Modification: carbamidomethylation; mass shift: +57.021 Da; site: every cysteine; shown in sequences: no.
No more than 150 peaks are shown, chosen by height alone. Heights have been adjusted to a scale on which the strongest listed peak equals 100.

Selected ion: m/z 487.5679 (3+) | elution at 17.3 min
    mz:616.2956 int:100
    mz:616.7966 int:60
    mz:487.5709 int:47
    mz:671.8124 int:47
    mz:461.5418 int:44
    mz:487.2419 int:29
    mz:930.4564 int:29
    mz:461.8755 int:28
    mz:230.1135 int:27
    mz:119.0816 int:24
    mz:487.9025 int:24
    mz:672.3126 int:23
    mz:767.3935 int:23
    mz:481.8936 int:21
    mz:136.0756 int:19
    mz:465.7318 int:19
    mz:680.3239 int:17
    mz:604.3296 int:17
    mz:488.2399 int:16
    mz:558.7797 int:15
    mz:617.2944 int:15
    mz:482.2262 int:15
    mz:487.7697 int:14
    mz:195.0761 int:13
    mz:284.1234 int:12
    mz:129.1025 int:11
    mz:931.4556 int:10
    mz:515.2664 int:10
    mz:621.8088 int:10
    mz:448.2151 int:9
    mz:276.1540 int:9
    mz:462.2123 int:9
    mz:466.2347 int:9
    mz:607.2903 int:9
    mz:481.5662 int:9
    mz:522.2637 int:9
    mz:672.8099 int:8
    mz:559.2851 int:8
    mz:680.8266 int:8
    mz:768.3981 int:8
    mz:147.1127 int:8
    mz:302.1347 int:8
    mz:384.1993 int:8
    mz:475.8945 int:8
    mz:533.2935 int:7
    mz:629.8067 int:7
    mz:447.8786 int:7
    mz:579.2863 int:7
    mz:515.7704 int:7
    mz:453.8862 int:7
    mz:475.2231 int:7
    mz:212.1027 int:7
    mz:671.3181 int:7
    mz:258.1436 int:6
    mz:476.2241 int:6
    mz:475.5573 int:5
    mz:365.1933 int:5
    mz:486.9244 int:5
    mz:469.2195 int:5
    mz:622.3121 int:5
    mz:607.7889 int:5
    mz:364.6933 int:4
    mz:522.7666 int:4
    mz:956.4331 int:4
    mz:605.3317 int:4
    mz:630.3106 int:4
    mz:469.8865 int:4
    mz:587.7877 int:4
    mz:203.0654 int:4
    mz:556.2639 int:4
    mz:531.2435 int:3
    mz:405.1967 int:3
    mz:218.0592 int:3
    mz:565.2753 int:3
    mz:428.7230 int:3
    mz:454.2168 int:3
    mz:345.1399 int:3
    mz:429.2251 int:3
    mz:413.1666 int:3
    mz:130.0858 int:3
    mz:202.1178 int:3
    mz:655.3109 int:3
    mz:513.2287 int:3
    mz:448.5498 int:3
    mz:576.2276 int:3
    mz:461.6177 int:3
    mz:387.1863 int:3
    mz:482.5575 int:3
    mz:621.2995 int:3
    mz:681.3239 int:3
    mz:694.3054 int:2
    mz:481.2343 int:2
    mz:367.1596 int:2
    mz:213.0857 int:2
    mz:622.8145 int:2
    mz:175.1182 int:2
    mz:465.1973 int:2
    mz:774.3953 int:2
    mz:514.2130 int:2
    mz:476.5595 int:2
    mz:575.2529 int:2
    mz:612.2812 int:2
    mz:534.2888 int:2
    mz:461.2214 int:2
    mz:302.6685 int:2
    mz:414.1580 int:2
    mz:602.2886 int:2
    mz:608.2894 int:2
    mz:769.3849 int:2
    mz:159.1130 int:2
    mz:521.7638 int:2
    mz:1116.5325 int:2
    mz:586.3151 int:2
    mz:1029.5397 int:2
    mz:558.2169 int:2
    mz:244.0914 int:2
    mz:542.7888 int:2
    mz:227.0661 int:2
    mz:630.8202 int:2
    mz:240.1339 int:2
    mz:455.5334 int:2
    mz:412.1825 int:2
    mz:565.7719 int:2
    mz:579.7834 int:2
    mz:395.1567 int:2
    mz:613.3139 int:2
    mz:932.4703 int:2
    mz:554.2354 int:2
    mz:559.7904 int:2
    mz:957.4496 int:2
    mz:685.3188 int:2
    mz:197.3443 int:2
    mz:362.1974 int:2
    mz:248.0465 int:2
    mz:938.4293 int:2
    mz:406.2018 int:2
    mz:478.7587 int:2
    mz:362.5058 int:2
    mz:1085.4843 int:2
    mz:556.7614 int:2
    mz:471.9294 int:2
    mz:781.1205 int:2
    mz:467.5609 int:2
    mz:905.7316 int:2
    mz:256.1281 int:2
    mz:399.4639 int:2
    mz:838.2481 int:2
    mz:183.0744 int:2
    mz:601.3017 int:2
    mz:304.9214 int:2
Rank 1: TQDSVYYAKEEK
ID confidence: secure, 99%
Close rivals: nothing close
Mods: none
Chemical formula: C64H97N15O24
Monoisotopic mass: 1459.6831 Da
Precursor mass error: -0.8 ppm
Intensity explained: 65%
Residues whose order the peaks leave open: none
Labelled peaks: y1-H2O (129.10), y1-NH3 (130.09), immonium Y (136.08), y1 (147.11), a2 (202.12), int DS (203.07), b2-H2O (212.10), b2-NH3 (213.09), b2 (230.11), int QD (244.09), y2-H2O (258.14), y2 (276.15), int DSV-H2O (284.12), int DSV (302.13), y5++ (302.67), b3 (345.14), y6++ (384.20), y3-H2O (387.19), y3 (405.20), y3 isotope (406.20), b4-H2O (414.16), y11+++ (453.89), y11+++ isotope (454.22), int DSVY (465.20), y7++ (465.73), y7++ isotope (466.23), p-H2O+++ (481.57), p-NH3+++ (481.89), p-NH3+++ isotope (482.23), p-NH3+++ 2nd isotope (482.56), p+++ (487.57), p+++ isotope (487.90), p+++ 2nd isotope (488.24), b5-H2O (513.23), b5-NH3 (514.21), y8++ (515.27), y8++ isotope (515.77), b5 (531.24), y4 (533.29), y9++ (558.78), y9++ isotope (559.29), y9++ 2nd isotope (559.79), y5-H2O (586.32), y5 (604.33), y5 isotope (605.33), y10-H2O++ (607.29), y10-H2O++ isotope (607.79), y10-H2O++ 2nd isotope (608.29), y10++ (616.30), y10++ isotope (616.80), y10++ 2nd isotope (617.29), y11-H2O++ (671.32), y11-NH3++ (671.81), y11-NH3++ isotope (672.31), y11-NH3++ 2nd isotope (672.81), y11++ (680.32), y11++ isotope (680.83), y11++ 2nd isotope (681.32), b6 (694.31), y6 (767.39), y6 isotope (768.40), y7 (930.46), y7 isotope (931.46)

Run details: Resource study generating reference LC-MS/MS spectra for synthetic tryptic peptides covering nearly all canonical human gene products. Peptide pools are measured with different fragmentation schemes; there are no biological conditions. Sample details: run type: standard. Precursors were fragmented using HCD. The peptides are synthetic standards.